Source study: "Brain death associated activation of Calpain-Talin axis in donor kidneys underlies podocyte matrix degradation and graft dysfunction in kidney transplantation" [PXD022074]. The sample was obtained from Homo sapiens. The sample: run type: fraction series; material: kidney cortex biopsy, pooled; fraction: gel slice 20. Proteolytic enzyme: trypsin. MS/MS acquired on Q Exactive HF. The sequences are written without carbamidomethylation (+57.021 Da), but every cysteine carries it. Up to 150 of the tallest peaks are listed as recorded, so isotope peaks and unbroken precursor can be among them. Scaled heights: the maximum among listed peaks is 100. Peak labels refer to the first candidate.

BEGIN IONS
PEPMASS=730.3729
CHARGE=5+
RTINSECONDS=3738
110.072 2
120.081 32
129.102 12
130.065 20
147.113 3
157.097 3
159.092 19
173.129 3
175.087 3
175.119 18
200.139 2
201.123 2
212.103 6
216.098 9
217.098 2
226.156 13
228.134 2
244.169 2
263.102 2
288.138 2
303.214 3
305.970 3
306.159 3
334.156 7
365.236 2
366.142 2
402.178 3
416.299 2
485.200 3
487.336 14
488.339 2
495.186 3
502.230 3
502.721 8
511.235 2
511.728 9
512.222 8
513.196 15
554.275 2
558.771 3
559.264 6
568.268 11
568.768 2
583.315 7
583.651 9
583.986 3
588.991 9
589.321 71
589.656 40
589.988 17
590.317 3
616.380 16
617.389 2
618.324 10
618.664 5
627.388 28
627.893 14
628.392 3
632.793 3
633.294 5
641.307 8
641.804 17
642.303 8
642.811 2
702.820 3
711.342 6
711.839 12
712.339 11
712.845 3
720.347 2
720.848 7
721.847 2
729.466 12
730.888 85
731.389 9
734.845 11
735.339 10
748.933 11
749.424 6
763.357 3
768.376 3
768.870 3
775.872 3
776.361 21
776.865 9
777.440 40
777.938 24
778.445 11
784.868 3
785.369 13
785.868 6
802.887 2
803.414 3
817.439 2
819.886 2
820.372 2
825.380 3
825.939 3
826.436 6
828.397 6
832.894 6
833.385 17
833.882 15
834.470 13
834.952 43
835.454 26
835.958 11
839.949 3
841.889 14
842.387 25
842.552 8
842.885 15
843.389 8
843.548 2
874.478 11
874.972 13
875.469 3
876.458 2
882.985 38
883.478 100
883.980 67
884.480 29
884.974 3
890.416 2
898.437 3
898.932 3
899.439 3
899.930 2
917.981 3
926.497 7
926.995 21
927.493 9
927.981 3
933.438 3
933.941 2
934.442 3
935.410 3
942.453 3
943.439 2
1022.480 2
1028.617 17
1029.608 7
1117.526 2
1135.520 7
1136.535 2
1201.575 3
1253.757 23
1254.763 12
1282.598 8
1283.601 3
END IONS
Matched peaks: y1 = 175.119, y2 = 303.214, y3 = 416.299, y4 = 487.336, y4++ = 244.169, y5 = 616.380, y6++ = 365.236, y7 = 842.552, y9 = 1028.617, y11 = 1253.757, y11++ = 627.388, y14++ = 748.933, y15++ = 777.440, y16++ = 834.470, y17++ = 882.985, y17+++ = 588.991, y18++ = 926.497, b2 = 263.102, b9 = 935.410, b10++ = 511.728, b11 = 1135.520, b11++ = 568.268, b12 = 1282.598, b12++ = 641.804, b13++ = 734.845, b14++ = 785.369, b15++ = 842.387, b17++ = 942.453, y3-NH3++ = 200.139, y16-NH3++ = 825.939, y17-NH3++ = 874.478, y18-NH3++ = 917.981, b10-H2O++ = 502.721, b11-H2O = 1117.526, b11-H2O++ = 559.264, b12-H2O++ = 632.793, b12-NH3++ = 633.294, b14-H2O++ = 776.361, b15-H2O++ = 833.385, b16-NH3++ = 890.416, b17-H2O++ = 933.438, int. SI-CO = 173.129, int. SI = 201.123, int. PN = 212.103, int. TN = 216.098, int. PK = 226.156, int. IN = 228.134, int. WT = 288.138, int. FW-CO = 306.159, int. FW = 334.156, int. WTN = 402.178, H immonium = 110.072, F immonium = 120.081, W immonium = 159.092, y4 13C = 488.339, b11++ 13C = 568.768, y5 13C = 617.389, y11++ 13C = 627.893, y11++ 13C2 = 628.392, b12++ 13C = 642.303, b12++ 13C2 = 642.811, b14-H2O++ 13C = 776.865, y15++ 13C = 777.938, y15++ 13C2 = 778.445, b14++ 13C = 785.868, y16-NH3++ 13C = 826.436, b15-H2O++ 13C = 833.882, b15++ 13C = 842.885, b15++ 13C2 = 843.389, y7 13C = 843.548, y17-NH3++ 13C = 874.972, y17-NH3++ 13C2 = 875.469, b17-H2O++ 13C = 933.941, b17-H2O++ 13C2 = 934.442, y11 13C = 1254.763, b12 13C = 1283.601
Assignment: FN[Deamidated]GGGHINHSIFWTNLSPNGGGEPKGELLEAIKR - 0.98
Modified residues: deamidation on N2 | Bond coverage: 22 of 33 | Protein: Superoxide dismutase [Mn], mitochondrial (SOD2, P04179) | Protein positions: 90-123 | Species: Homo sapiens | Neutral mass: 3646.828 Da | Order not fixed by the main ion series: F1-N2, G3-H9, G21-E23, P24-K25, G26-E27